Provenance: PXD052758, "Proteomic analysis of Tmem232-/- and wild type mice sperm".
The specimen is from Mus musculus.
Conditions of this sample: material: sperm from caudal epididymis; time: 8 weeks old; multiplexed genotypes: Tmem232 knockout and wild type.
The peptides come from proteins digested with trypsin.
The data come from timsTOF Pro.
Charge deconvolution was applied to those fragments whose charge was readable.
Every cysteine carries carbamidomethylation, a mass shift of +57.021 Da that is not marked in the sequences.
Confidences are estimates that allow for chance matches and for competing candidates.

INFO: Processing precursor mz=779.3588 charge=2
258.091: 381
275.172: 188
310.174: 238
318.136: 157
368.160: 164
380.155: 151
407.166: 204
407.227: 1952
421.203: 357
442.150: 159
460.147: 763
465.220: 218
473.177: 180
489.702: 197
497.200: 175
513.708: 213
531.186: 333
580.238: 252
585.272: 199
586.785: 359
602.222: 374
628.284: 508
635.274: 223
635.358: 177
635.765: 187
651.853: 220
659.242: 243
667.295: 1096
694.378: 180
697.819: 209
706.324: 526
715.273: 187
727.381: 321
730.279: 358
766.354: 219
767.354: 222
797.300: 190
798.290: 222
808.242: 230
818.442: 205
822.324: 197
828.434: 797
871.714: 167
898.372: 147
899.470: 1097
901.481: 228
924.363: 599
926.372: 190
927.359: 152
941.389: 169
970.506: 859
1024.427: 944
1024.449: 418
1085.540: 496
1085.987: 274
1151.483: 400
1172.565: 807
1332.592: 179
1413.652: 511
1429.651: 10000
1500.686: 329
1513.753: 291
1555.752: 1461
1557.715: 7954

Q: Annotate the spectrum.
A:
310.17	y2 +YK
407.23	y3 +P
828.43	y7
899.47	y8 +A
970.51	y9 +A
1085.54	y10 +D
1172.57	y11 +S
586.79	y11^2
1332.59	y12 +C
1429.65	y13 +P
1500.69	y14 +A
473.18	b5
659.24	b7 +DA
730.28	b8 +A
924.36	b10 +GH
1151.48	b12 +QV
706.32	y13-H2O^2
1557.72	prec
258.09	PC internal
460.15	PCSD internal
531.19	PCSDA internal
602.22	PCSDAA internal

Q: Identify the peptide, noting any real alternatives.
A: {"GAPCSDAAGHQVPYK": "very high, 99%"}

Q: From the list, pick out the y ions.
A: y2, y3, y7, y8, y9, y10, y11, y12, y13 and y14.

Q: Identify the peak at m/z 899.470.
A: The peak at m/z 899.470 is assigned to y8, which represents the last 8 residues (AGHQVPYK), charge 1+.

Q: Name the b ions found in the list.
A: b5, b7, b8, b10 and b12.

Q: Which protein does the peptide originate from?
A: Di-N-acetylchitobiase (Ctbs, Q8R242), residues 262 to 276.